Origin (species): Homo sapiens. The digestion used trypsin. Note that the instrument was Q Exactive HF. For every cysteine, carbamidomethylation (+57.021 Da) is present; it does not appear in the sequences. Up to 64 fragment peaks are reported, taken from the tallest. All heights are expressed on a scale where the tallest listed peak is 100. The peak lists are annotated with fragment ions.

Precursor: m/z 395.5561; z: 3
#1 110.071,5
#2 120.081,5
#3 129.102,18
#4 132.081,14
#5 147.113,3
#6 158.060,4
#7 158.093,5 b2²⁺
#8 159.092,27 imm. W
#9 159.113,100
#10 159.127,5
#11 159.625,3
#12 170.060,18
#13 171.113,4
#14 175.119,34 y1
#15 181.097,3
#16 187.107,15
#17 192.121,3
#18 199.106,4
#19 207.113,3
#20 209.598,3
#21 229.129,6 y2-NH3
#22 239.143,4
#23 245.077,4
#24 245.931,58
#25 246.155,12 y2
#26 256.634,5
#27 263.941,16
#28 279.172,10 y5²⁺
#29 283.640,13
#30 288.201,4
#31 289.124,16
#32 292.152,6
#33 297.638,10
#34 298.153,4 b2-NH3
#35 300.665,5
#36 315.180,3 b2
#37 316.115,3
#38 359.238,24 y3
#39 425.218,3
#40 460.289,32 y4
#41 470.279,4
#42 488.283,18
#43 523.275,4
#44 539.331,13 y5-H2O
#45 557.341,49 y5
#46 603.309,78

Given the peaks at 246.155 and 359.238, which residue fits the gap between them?
The two peaks differ by 113.083; this matches leucine or isoleucine (L/I), residue mass 113.084.

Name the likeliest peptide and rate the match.
WKQNAPTLAR
Confidence: 99%
Next best: none close

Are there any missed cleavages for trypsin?
Count: 1. Location: after K2.